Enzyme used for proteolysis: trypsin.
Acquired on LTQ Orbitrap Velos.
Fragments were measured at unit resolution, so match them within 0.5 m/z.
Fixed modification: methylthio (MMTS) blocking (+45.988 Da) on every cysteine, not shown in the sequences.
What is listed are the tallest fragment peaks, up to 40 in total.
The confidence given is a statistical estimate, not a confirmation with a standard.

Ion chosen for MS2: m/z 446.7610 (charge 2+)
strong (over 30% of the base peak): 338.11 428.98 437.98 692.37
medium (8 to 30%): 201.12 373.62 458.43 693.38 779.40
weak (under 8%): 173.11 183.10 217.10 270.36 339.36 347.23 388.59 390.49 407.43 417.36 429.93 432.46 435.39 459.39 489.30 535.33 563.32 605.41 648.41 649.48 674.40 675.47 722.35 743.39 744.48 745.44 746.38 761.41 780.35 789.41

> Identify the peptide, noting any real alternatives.
ISSFPTLK, 0.99

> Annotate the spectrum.
173.11	a2
183.10	b2-H2O
201.12	b2
437.98	prec-H2O(2+)
458.43	y4
459.39	y4+i
605.41	y5
674.40	y6-H2O
675.47	y6-H2O+i
692.37	y6
693.38	y6+i
761.41	y7-H2O
779.40	y7
780.35	y7+i

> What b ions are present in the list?
b2.